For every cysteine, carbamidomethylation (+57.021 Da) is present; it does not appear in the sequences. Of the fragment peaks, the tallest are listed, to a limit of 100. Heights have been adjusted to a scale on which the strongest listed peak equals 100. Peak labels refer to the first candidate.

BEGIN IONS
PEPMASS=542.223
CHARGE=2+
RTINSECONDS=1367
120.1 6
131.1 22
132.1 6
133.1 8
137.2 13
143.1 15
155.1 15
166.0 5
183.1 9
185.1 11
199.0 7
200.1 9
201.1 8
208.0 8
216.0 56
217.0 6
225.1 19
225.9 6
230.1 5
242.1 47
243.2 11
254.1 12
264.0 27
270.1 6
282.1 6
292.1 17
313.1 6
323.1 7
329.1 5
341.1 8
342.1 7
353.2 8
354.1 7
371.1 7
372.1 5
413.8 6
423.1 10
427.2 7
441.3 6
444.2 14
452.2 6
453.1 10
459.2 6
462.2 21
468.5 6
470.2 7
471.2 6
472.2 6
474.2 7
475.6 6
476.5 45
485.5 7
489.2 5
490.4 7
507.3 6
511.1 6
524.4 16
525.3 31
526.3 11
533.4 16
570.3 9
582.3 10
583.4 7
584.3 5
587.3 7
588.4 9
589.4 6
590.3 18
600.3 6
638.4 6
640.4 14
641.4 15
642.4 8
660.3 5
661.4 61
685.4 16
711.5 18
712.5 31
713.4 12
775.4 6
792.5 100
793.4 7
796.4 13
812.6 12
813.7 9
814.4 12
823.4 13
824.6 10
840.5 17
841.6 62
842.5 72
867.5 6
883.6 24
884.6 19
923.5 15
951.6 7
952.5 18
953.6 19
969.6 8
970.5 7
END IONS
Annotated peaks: 792.5 y6+, 661.4 y5+, 462.2 y3+, 590.3 y4+, 292.1 b2+, 533.4 p-H2O++, 923.5 y7+, 444.2 y3-H2O+, 185.1 y1+, 423.1 b3+, 133.1 a1+, 793.4 y6+ iso1, 775.4 y6-NH3+
Candidates: {"CMMAQYNR[Label:13C(6)15N(4)]": 0.99}
Theoretical neutral mass: 1082.4335 Da
Intensity explained: 22%
Bonds covered: 6 of 7
From protein: Stress-induced-phosphoprotein 1 (STIP1, P31948)
Precursor neutral mass: 1082.431 Da
Residues whose order the peaks leave open: Y6-N7

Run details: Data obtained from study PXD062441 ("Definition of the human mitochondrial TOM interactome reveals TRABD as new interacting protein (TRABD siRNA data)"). The specimen is from Homo sapiens. The protease used was trypsin. Mass spectrometer: Orbitrap Ascend. Fragmentation method: HCD. Fragments were measured at unit resolution, so match them within 0.5 m/z.